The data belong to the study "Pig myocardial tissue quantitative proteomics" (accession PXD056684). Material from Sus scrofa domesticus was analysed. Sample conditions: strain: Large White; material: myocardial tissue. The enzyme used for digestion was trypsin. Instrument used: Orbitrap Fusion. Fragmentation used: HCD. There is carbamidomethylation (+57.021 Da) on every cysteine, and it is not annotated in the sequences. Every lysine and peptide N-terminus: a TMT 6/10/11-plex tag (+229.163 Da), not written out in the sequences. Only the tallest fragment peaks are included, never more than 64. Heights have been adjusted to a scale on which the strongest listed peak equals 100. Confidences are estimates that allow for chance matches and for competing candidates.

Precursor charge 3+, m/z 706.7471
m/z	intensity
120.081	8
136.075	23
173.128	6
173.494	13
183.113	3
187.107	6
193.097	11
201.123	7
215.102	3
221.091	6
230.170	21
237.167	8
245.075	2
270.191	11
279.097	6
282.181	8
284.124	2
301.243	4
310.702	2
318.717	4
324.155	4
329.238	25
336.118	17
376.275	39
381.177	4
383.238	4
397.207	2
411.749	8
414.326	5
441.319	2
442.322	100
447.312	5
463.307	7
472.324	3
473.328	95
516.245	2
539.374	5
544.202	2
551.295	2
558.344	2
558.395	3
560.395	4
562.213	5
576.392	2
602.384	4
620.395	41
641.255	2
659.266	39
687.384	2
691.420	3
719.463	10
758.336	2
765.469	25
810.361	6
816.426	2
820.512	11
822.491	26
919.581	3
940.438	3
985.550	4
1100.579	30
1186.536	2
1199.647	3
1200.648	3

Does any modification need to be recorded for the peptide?
No, there is none to report.

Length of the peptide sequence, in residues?
15 residues.

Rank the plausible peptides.
VIPPEGYDVVTVFPK - 0.99

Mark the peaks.
ion	m/z
y1	376.28
y2	473.33
y2++	237.17
y3	620.40
y3++	310.70
y4	719.46
y5	820.51
y6	919.58
b1	329.24
b2	442.32
b3	539.37
b5	765.47
b6	822.49
b7	985.55
b8	1100.58
b9	1199.65
y3-H2O	602.38
a1	301.24
a2	414.33
int VT-CO	173.13
int VT-H2O	183.11
int DV-CO	187.11
int GY-CO	193.10
int VT	201.12
int DV	215.10
int GY	221.09
int YD	279.10
int PEG	284.12
int PPE	324.16
int GYD	336.12
int PPEG	381.18
int PEGYD	562.21
int PPEGYD	659.27
imm F	120.08
imm Y	136.08
whole tag	230.17
b9 isotope	1200.65
Probable second peptide in the scan: NLTEEM(+15.99)AGLDEIIAK [z=3] - y2 447.31, b3 558.34, y3 560.40, b4 687.38, b5 816.43